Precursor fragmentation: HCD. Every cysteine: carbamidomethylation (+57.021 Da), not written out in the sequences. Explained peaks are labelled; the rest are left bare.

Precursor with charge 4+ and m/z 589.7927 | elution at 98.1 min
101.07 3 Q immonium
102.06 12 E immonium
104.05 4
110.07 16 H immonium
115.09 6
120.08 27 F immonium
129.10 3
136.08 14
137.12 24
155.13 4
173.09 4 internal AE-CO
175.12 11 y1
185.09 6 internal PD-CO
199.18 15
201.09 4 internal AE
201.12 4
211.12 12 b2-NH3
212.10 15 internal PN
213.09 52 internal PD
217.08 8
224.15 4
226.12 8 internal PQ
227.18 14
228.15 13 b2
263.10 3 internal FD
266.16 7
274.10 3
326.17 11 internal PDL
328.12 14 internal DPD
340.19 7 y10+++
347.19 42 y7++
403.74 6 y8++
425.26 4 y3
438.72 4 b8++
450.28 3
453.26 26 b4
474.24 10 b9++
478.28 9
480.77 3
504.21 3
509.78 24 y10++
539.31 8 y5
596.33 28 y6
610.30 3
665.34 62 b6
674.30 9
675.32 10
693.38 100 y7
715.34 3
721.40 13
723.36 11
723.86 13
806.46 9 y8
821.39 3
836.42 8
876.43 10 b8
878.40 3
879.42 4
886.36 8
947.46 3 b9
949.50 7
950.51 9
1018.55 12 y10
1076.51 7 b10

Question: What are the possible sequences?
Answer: ARPQPDPNAEFDPDLPGGGLHR, 0.99

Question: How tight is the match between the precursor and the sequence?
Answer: Error +2.6 ppm vs. calculated m/z 589.7912.

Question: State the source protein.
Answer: Zinc finger protein 593 (ZNF593, O00488), residues 41 to 62.

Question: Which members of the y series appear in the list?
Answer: y1, y3, y5, y6, y7, y8 and y10.

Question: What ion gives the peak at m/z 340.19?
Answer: mz=340.19; ion=y10+++; description=the last 10 residues (PDLPGGGLHR), charge 3+